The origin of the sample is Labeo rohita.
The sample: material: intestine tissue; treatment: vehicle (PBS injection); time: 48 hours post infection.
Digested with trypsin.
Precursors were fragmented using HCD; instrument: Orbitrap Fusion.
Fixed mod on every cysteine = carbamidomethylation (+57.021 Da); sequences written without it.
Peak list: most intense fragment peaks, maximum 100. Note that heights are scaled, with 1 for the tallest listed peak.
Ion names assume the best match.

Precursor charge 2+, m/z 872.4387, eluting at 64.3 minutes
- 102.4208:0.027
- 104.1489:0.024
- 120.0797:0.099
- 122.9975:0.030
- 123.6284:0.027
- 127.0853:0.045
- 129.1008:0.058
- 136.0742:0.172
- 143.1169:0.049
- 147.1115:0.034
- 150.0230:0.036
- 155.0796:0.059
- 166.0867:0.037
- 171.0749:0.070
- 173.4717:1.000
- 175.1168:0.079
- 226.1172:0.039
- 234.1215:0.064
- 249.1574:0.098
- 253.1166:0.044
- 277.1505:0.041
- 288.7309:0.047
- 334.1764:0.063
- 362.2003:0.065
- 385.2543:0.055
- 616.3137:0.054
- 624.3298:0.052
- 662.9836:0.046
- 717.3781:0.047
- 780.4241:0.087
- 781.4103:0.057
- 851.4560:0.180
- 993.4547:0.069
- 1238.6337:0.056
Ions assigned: 147.11 [y1 +K], 362.20 [y3 +QS], 624.33 [y5 +YV], 780.42 [y7 +GV], 851.46 [y8 +A], 1238.63 [y11 +NCI], 277.15 [b2 +YL], 334.18 [b3 +G], 129.10 [y1-H2O], 249.16 [a2], 136.07 [imm Y]
Possible sequences:
1) YLGATNCIAGVYVQSK: very strong
PTMs: only the fixed ones
Theoretical neutral mass: 1742.8662 Da
Bonds covered: 8 of 15
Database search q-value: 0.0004
Organism: Labeo rohita
Neutral mass: 1742.863 Da
Residues whose order the peaks leave open: Y1-L2, A4-T5, N6-I8, G10-V11, Y12-V13, Q14-S15